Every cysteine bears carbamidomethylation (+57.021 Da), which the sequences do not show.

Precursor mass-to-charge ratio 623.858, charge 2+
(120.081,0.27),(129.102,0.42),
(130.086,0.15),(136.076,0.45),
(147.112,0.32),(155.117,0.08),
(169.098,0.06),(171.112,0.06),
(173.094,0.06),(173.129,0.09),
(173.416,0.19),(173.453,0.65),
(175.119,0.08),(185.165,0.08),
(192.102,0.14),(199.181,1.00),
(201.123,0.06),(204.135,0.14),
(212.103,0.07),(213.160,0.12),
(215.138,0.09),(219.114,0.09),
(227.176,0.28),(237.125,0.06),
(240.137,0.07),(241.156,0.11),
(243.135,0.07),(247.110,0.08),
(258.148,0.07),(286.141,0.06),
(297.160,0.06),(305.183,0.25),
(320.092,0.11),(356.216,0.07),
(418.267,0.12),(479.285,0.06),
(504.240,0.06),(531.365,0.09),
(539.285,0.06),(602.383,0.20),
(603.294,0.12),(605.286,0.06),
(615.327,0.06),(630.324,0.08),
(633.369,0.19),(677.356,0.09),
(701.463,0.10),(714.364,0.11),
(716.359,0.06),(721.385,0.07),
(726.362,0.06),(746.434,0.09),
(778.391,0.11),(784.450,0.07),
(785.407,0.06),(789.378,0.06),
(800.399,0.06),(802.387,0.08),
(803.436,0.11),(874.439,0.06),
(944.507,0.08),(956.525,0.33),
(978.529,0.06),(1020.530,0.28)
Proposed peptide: LLGDM[Oxidation]VALITGK
Assignment confidence: confident
PTMs: oxidation on M5
Formula: C55H99N13O17S
Explained intensity: 39%
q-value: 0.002
Marked peaks: 129.102 y1-18, 130.086 y1-17, 147.112 y1, 199.181 a2, 204.135 y2, 227.176 b2, 286.141 LGD internal, 305.183 y3, 320.092 GDM[Oxidation] internal, 418.267 y4, 602.383 y6, 701.463 y7, 716.359 b7, 1020.530 y10

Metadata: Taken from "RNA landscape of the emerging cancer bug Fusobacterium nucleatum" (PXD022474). Sample from Fusobacterium nucleatum subsp. nucleatum ATCC 23726. Conditions of this sample: strain: ATCC 23726. The peptides come from proteins digested with trypsin. Spectra were recorded on Orbitrap Fusion using HCD fragmentation.